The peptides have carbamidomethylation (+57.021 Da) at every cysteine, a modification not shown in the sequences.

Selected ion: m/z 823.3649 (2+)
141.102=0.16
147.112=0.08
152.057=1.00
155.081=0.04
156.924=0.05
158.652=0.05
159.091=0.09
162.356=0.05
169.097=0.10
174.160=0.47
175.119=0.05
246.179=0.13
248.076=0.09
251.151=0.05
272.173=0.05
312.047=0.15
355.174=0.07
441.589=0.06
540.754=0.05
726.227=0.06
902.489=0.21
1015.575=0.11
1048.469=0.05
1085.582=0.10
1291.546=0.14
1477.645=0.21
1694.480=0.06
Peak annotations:
* 147.112 = y1 +K
* 246.179 = y2 +V
* 1291.546 = y11
* 1477.645 = y12 +W
* 169.097 = b2 +AP
* 355.174 = b3 +W
* 141.102 = a2
* 159.091 = immonium W
Possible sequences:
  APWEDDEVDVEDVK (90%)
Precursor error: -0.2 ppm
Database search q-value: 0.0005
Source protein: Titin-like (CELE_F35A5.1, Q20007)
Residues: 145-158
Species: Caenorhabditis elegans
Observed mass: 1644.715 Da

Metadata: organism=Caenorhabditis elegans. Sample details: material: whole worm lysate, RNA bait pulldown; time: gravid adult; medium: NGM plates with E. coli HB101. Proteins were subjected to digestion with trypsin. Measured on Q Exactive. Fragments with a clear isotope pattern were recalculated as singly charged ions.